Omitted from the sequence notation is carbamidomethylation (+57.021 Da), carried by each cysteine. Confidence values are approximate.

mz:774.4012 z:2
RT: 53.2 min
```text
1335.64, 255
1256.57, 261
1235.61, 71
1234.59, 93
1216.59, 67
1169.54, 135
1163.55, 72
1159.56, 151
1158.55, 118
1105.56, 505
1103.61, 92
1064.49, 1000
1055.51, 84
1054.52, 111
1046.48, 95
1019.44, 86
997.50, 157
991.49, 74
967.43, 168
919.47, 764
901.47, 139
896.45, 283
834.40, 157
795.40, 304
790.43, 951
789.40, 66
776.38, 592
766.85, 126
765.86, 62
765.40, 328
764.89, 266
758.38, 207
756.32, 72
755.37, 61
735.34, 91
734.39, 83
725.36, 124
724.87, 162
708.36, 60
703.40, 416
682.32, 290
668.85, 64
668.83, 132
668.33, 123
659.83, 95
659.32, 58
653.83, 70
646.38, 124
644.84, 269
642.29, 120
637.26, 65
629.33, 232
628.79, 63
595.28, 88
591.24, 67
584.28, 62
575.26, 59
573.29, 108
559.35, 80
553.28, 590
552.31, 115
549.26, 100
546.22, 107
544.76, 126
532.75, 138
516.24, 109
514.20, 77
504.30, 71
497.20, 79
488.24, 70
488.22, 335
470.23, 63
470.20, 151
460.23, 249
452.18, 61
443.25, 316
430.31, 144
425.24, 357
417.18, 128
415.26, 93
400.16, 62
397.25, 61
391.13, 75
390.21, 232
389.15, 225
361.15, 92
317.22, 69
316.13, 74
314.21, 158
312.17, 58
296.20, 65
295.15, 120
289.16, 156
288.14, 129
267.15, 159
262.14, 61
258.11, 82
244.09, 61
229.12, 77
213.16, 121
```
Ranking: none found
Observed mass: 1546.788 Da

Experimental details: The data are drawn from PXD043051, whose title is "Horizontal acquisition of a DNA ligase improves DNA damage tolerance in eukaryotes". Sampled organism(s): Adineta vaga. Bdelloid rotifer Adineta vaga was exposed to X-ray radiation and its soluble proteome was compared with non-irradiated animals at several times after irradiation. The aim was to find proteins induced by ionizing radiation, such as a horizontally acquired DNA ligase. Recorded for this sample: material: whole animal soluble protein extract. Protease used: trypsin. Note that the instrument was timsTOF Pro.